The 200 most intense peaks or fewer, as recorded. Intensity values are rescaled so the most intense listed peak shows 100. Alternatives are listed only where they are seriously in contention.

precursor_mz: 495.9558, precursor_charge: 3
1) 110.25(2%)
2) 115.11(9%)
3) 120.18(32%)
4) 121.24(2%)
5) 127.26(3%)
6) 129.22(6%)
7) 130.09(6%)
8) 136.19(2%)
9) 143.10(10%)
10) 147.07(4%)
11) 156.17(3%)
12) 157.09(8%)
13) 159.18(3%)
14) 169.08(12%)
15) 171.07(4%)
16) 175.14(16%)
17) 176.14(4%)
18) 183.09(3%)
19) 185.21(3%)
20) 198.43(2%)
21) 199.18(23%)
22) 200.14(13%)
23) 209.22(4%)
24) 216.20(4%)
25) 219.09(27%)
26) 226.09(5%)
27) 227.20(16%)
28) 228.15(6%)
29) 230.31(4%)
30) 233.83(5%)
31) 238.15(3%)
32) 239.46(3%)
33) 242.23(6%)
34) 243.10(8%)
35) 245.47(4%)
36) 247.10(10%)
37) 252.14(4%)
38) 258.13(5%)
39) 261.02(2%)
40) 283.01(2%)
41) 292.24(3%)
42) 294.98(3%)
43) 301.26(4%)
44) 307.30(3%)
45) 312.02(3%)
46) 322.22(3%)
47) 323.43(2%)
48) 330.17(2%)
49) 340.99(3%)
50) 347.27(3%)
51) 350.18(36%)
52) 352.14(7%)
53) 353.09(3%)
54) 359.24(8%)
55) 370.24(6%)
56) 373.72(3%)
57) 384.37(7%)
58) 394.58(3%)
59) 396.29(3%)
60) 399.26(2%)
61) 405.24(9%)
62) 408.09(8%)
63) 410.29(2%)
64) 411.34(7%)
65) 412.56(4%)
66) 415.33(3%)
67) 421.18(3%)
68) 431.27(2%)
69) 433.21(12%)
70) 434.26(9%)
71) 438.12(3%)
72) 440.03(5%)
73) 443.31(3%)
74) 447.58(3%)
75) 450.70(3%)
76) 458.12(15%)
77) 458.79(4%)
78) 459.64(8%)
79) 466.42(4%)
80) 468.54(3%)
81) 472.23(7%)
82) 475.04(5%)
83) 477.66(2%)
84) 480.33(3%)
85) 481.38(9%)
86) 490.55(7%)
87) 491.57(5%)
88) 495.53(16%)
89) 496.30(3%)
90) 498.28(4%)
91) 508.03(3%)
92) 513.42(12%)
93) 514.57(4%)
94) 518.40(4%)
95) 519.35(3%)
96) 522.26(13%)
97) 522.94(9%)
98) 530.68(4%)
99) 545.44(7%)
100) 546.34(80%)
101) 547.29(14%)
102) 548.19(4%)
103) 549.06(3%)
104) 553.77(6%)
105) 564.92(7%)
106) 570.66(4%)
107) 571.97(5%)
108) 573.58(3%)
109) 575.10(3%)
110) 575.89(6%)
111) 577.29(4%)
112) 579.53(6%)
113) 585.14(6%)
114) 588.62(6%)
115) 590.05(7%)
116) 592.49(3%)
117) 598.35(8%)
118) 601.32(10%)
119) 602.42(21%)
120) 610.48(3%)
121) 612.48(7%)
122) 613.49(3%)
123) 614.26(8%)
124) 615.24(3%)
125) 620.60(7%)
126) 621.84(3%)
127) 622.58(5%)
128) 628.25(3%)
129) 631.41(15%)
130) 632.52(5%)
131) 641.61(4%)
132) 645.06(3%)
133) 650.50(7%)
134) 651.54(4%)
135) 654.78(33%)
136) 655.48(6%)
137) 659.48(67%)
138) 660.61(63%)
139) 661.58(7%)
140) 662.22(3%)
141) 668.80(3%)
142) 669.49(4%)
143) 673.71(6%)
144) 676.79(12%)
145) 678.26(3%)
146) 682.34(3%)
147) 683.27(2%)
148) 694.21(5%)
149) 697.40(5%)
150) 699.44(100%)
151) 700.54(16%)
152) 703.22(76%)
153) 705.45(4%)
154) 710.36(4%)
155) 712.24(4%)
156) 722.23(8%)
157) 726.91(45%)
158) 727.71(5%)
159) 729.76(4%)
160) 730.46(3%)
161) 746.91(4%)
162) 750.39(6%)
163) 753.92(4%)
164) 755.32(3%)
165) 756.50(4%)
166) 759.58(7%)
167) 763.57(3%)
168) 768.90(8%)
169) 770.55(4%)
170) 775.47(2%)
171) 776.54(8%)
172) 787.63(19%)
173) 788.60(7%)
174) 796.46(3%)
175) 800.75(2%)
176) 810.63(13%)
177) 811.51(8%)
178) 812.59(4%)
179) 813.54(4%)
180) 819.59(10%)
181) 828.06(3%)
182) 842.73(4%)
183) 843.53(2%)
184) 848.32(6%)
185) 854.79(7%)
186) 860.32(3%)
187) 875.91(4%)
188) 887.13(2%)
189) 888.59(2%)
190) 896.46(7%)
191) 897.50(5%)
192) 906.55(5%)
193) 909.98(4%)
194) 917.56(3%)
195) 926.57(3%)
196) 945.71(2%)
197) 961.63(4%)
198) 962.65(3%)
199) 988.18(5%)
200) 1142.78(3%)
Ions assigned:
699.44 y7+
546.34 b4+
659.48 b5+
350.18 y7++
602.42 y6+
787.63 b6+
175.14 y1+
700.54 y7+ M+1
547.29 b4+ M+1
433.21 b3+
405.24 a3+ or y8-H2O++
359.24 y3+
545.44 y5+
788.60 b6+ M+1
What it could be:
1. RLYLIQPGGEALR, very strong, 99%
Modified residues: none; Precursor error: -0.5 ppm; Matched intensity: 26%; Cleavages seen: 8 of 12; Source protein: L,D-transpeptidase (KEC54_14920, A0A2N9AQX6); Location: 102-114; Protein's organism: Methylorubrum extorquens; Neutral mass: 1484.846 Da; Order not fixed by the main ion series: R1-Y3, G9-E10, A11-L12

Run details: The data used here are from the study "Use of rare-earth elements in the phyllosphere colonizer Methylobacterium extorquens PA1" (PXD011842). This one is from Methylorubrum extorquens PA1. Conditions of this sample: strain: PA1; material: bacterial cells. enzyme=trypsin. Spectra were acquired by HCD fragmentation; the instrument was Orbitrap Fusion. MS2 resolution: low (0.5 m/z tolerance).